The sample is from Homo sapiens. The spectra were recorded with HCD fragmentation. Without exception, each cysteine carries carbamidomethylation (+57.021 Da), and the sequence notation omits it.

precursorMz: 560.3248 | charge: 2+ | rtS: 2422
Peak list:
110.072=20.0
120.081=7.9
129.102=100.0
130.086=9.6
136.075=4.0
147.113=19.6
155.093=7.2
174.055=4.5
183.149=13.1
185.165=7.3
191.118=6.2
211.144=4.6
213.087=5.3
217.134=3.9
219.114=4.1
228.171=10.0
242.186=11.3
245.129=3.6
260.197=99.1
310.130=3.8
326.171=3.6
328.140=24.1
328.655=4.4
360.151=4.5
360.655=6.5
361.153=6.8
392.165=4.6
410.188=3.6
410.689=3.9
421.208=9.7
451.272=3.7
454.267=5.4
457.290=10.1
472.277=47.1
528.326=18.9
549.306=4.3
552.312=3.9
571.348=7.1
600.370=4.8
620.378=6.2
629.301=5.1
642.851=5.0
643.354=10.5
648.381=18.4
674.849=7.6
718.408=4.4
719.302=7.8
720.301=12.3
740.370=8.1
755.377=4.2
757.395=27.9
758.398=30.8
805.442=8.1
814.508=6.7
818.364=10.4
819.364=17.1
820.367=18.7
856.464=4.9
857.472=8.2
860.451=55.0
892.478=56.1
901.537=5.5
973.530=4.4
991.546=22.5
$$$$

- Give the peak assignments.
  120.081 immonium F, 129.102 y1-H2O, 130.086 y1-NH3, 147.113 y1, 211.144 b2-NH3, 213.087 internal-PD, 228.171 b2, 242.186 y2-H2O, 260.197 y2, 326.171 internal-PDL, 421.208 internal-VSSF, 454.267 y4-H2O, 472.277 y4, 549.306 b5, 571.348 y5, 718.408 y6, 805.442 y7, 860.451 b8, 892.478 y8, 973.530 b9, 991.546 y9

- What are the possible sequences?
  KVSSFVPDLK (secure)

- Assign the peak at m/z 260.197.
  m/z 260.197 is identified as y2, representing the last 2 residues (LK), charge 1+.